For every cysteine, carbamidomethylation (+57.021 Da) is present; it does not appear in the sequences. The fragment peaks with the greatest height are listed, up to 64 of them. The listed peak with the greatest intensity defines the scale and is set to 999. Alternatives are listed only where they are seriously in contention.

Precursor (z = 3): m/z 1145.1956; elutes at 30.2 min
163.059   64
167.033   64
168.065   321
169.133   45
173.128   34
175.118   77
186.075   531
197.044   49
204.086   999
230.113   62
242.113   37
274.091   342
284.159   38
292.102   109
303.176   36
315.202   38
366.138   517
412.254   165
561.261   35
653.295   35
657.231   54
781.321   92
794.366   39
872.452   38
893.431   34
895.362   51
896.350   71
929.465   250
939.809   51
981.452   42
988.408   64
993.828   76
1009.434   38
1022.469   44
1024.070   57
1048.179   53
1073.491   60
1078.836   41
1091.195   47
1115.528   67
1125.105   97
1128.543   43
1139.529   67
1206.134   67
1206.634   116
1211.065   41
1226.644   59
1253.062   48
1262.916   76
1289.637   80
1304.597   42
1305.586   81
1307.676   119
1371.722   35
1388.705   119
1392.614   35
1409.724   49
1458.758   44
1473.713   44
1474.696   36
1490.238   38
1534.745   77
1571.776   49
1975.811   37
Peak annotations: 175.118: y_1; 303.176: y_2; 561.261: y_4; 929.465: y_8; 1115.528: y_10; 1975.811: y_18; 988.408: y_18^2; 1371.722: b_15; 1458.758: b_16; 1253.062: b_26^2; 242.113: b_3-18; 284.159: b_6-17^2; 1139.529: prec-17^3
Matches:
* SATVKPGAVGAGEFVSPCESGDNTGEPSALEEQR (confidence 60%)
Observed mass: 3432.565 Da

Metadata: The peptides result from digestion with trypsin. The technique used to fragment the peptides was HCD.